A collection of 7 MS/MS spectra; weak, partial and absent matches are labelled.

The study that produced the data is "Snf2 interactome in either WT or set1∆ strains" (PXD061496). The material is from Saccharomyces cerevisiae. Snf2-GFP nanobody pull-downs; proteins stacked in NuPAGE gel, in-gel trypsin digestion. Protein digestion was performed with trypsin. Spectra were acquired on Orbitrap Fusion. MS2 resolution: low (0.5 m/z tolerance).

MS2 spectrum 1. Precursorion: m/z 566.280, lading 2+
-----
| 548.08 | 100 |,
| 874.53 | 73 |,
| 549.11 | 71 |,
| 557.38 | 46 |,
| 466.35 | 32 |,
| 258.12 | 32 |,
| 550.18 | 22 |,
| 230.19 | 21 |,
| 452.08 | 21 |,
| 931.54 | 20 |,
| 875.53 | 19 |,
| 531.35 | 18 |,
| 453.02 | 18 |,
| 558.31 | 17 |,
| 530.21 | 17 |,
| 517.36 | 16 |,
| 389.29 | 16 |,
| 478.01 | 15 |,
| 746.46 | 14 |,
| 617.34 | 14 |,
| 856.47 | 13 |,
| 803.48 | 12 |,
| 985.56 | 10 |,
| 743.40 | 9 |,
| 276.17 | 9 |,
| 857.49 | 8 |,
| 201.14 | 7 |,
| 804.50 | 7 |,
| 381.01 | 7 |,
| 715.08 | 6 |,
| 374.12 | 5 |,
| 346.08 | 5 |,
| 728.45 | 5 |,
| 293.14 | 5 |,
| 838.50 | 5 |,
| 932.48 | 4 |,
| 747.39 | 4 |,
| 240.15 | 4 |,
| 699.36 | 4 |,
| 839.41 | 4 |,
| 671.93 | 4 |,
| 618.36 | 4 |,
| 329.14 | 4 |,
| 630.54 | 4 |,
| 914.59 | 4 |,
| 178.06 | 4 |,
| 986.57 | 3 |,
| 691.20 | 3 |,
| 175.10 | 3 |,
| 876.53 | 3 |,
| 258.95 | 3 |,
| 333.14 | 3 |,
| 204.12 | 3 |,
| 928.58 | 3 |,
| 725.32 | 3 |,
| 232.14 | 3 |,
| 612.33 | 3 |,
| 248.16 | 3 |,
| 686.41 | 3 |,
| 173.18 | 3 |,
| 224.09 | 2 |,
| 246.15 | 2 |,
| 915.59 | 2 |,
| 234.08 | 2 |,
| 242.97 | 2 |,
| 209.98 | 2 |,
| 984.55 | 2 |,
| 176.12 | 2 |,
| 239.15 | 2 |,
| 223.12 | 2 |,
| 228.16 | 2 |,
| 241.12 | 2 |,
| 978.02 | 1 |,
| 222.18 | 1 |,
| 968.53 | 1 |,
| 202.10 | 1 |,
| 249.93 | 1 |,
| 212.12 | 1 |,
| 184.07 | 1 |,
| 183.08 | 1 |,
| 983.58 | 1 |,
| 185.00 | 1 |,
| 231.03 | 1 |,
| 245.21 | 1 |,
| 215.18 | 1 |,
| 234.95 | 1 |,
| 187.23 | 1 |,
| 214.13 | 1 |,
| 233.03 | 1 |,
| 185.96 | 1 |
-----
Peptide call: AEQE[+57.0215]DIIEK
How sure: 45%
Next best: AE[+57.0215]QEDIIEK (prob. 20%); AEQED[+57.0215]IIEK (prob. 5%); anything else (prob. 30%)
Identified fragments for the leading candidate: 276.17 = y2; 389.29 = y3; 617.34 = y5; 803.48 = y6; 931.54 = y7; 466.35 = y7^2; 201.14 = b2; 329.14 = b3; 743.40 = b6; 856.47 = b7; 985.56 = b8; 914.59 = y7-NH3; 612.33 = b5-H2O; 725.32 = b6-H2O; 838.50 = b7-H2O; 173.18 = a2; 557.38 = precursor-H2O^2; 618.36 = y5 M+1; 804.50 = y6 M+1; 857.49 = b7 M+1; 915.59 = y7-NH3 M+1; 932.48 = y7 M+1; 986.57 = b8 M+1

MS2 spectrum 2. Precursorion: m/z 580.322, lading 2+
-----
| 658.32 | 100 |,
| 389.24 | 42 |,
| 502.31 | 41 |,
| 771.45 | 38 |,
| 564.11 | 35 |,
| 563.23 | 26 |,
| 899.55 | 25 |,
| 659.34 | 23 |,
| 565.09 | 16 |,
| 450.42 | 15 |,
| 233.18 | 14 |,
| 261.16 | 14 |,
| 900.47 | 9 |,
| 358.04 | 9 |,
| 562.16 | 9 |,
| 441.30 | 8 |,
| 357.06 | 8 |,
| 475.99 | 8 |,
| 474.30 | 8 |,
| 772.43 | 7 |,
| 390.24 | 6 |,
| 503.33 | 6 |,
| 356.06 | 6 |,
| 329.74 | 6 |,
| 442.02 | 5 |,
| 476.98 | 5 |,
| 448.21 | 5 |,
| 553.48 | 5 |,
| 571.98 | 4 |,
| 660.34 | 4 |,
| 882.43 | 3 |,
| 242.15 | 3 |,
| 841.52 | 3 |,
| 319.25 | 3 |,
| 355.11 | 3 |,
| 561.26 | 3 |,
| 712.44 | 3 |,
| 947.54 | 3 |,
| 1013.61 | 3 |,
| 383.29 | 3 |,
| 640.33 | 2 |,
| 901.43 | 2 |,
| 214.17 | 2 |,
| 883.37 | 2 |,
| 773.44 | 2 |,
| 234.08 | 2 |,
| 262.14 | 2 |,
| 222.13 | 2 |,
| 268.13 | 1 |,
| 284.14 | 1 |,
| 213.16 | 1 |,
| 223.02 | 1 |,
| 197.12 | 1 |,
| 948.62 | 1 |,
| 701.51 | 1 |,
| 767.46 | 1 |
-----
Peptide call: FLQLPIED[+57.0215]K
How sure: 65%
Next best: FLQLPIE[+57.0215]DK (prob. 10%); anything else (prob. 25%)
Identified fragments for the leading candidate: 319.25 = y2; 448.21 = y3; 561.26 = y4; 658.32 = y5; 329.74 = y5^2; 771.45 = y6; 899.55 = y7; 450.42 = y7^2; 261.16 = b2; 389.24 = b3; 502.31 = b4; 712.44 = b6; 841.52 = b7; 1013.61 = b8; 640.33 = y5-H2O; 882.43 = y7-NH3; 441.30 = y7-H2O^2; 233.18 = a2; 474.30 = a4; 390.24 = b3 M+1; 503.33 = b4 M+1; 659.34 = y5 M+1; 772.43 = y6 M+1; 883.37 = y7-NH3 M+1; 900.47 = y7 M+1

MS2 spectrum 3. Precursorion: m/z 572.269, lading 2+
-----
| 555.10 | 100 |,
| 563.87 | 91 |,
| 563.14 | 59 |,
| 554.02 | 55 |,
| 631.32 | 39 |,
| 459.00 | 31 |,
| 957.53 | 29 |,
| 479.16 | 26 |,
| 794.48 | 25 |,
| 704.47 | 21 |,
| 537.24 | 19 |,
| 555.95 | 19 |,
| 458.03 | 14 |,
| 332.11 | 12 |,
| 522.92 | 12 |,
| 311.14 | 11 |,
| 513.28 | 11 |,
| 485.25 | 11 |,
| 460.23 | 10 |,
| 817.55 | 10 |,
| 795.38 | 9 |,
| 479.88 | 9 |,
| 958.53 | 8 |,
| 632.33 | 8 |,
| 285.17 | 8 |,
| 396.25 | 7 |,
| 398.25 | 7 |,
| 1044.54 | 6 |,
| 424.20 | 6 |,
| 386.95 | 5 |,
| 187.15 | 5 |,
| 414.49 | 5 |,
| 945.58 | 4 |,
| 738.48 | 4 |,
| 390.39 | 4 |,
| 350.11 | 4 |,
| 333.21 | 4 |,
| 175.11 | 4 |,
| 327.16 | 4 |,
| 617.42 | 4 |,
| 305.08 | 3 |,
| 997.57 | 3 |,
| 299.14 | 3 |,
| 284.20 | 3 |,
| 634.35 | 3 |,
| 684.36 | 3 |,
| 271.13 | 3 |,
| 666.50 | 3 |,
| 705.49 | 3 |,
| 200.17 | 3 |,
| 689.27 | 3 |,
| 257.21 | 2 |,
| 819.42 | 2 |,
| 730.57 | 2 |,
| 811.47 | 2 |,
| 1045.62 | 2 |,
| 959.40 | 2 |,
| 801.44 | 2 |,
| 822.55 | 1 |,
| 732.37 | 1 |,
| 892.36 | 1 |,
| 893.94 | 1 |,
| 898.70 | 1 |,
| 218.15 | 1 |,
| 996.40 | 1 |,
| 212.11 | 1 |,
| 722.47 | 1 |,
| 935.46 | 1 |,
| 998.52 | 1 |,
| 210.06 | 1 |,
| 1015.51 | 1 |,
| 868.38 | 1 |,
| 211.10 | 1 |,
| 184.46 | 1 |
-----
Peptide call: VSYYGNPT[+27.9949]SK
How sure: 70%
Next best: VSYYGNPTS[+27.9949]K (prob. 20%)
Identified fragments for the leading candidate: 631.32 = y6; 794.48 = y7; 957.53 = y8; 479.16 = y8^2; 1044.54 = y9; 522.92 = y9^2; 187.15 = b2; 350.11 = b3; 513.28 = b4; 684.36 = b6; 997.57 = b9; 332.11 = b3-H2O; 666.50 = b6-H2O; 485.25 = a4; 563.14 = precursor-H2O^2; 632.33 = y6 M+1; 795.38 = y7 M+1; 958.53 = y8 M+1; 998.52 = b9 M+1; 1045.62 = y9 M+1

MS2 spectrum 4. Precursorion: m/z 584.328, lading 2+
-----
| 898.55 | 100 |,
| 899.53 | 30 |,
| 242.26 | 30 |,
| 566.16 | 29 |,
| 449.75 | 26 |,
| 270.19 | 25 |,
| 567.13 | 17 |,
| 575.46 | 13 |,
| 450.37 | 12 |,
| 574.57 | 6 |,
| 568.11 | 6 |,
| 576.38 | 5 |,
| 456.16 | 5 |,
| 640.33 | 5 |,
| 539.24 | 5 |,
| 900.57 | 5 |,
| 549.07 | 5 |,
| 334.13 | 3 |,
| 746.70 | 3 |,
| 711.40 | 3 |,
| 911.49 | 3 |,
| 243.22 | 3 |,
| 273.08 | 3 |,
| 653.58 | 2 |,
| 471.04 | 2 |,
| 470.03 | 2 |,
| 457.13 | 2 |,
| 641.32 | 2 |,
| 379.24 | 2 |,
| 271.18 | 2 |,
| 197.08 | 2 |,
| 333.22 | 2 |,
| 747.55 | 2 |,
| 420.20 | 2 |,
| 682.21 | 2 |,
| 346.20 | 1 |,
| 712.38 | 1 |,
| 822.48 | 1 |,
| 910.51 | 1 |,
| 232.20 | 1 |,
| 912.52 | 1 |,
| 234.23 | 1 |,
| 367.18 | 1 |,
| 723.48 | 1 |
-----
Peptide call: [+57.0215]-VIPQVEVGNR
How sure: 55%
Next best: anything else (prob. 45%)
Identified fragments: 898.55 = y8; 449.75 = y8^2; 270.19 = b2; 242.26 = a2; 575.46 = precursor-H2O^2; 899.53 = y8 M+1

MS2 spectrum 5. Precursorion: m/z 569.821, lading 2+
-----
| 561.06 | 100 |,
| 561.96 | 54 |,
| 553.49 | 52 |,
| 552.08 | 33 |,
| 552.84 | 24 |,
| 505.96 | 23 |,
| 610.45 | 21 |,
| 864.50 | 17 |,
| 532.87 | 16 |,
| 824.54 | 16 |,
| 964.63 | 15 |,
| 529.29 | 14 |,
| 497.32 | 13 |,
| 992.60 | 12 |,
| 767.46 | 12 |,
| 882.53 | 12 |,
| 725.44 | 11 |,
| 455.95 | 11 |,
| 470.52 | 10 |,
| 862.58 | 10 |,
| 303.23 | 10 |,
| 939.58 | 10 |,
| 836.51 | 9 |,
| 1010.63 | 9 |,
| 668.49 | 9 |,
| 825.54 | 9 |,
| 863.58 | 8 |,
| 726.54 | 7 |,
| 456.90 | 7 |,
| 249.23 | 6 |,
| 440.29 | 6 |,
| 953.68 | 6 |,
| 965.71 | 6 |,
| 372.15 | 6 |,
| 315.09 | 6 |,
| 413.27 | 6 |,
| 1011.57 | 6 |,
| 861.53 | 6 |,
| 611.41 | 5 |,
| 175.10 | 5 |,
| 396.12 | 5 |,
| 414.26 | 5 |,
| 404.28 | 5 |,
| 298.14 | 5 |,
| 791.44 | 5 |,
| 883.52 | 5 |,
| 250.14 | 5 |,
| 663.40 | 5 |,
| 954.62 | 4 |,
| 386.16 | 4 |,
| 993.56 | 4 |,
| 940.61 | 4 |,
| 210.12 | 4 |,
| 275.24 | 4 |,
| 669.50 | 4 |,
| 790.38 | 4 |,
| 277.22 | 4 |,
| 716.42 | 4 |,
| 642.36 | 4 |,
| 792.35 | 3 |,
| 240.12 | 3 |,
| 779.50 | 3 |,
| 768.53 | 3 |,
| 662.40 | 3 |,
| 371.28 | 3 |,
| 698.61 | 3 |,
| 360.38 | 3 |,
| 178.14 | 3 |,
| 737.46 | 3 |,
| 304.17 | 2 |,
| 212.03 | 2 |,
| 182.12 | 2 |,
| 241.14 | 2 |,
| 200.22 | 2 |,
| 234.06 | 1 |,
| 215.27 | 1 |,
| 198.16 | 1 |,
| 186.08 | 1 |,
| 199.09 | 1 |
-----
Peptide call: KADVDLH[+57.0215]KR
How sure: 70%
Next best: KADVDLHK[+57.0215]R (prob. 5%); anything else (prob. 25%)
Identified fragments for the leading candidate: 175.10 = y1; 303.23 = y2; 497.32 = y3; 610.45 = y4; 725.44 = y5; 824.54 = y6; 939.58 = y7; 470.52 = y7^2; 1010.63 = y8; 505.96 = y8^2; 200.22 = b2; 414.26 = b4; 529.29 = b5; 642.36 = b6; 836.51 = b7; 964.63 = b8; 992.60 = y8-H2O; 298.14 = b3-NH3; 561.06 = precursor-H2O^2; 611.41 = y4 M+1; 726.54 = y5 M+1; 825.54 = y6 M+1; 940.61 = y7 M+1; 965.71 = b8 M+1; 1011.57 = y8 M+1

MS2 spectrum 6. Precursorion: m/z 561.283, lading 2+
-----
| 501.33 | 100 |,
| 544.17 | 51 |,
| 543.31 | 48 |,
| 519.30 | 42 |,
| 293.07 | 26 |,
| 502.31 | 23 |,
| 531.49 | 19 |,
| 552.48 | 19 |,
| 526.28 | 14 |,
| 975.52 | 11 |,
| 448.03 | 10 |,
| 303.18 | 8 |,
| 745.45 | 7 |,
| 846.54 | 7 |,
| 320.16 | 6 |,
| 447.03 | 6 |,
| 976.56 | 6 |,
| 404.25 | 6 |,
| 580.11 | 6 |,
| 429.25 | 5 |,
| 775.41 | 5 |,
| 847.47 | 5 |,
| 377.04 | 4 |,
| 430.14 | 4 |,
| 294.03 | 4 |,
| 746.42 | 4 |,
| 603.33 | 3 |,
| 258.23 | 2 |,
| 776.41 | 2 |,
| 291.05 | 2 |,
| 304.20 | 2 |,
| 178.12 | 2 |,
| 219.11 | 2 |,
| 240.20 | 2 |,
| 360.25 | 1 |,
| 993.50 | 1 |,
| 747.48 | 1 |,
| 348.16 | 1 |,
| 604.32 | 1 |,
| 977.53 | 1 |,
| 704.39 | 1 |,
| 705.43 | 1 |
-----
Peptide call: YRPE[+57.0215]TAAEK
How sure: 45%
Next best: [+57.0215]-YRPETAAEK (prob. 20%); anything else (prob. 35%)
Identified fragments for the leading candidate: 519.30 = y5; 320.16 = b2; 603.33 = b4; 704.39 = b5; 775.41 = b6; 846.54 = b7; 975.52 = b8; 258.23 = y2-H2O; 501.33 = y5-H2O; 303.18 = b2-NH3; 552.48 = precursor-H2O^2; 604.32 = b4 M+1; 776.41 = b6 M+1; 847.47 = b7 M+1; 976.56 = b8 M+1

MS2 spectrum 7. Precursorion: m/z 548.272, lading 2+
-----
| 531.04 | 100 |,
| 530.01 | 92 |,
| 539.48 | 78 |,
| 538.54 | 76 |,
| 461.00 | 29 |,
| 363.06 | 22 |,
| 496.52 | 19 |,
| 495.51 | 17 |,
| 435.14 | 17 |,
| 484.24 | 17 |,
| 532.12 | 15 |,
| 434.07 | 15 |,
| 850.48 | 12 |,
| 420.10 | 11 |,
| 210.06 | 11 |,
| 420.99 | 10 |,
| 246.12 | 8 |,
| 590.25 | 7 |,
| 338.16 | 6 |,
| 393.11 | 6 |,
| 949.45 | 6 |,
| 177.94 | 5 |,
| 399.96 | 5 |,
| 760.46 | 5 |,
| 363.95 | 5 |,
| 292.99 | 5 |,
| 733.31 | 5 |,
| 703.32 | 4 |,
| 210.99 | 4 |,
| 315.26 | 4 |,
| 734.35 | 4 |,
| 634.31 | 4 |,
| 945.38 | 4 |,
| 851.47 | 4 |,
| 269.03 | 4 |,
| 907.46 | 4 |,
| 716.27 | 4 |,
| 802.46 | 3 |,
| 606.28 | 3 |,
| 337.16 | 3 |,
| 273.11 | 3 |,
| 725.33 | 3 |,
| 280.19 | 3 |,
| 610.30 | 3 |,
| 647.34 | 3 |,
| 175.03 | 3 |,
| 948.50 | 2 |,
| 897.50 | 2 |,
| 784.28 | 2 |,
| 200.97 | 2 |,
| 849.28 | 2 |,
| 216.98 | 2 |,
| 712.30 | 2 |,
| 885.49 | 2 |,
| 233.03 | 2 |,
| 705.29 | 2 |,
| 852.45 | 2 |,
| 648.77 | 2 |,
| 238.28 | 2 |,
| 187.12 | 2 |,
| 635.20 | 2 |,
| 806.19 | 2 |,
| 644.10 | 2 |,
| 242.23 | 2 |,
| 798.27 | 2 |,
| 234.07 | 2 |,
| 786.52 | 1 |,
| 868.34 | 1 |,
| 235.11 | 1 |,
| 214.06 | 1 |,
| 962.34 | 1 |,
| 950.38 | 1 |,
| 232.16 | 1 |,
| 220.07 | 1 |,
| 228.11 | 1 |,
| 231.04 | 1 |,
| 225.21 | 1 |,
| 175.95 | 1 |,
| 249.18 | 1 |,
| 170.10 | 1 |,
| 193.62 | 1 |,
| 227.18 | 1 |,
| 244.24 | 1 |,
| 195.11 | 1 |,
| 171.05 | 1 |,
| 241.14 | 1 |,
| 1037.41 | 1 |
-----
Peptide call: [+57.0215]-STM[+15.9949]LQVSEK
How sure: 50%
Next best: anything else (prob. 50%)
Identified fragments: 363.06 = y3; 590.25 = y5; 703.32 = y6; 850.48 = y7; 246.12 = b2; 393.11 = b3; 634.31 = b5; 733.31 = b6; 949.45 = b8; 716.27 = b6-NH3; 802.46 = b7-H2O; 606.28 = a5; 539.48 = precursor-H2O^2; 363.95 = y3 M+1; 635.20 = b5 M+1; 851.47 = y7 M+1; 950.38 = b8 M+1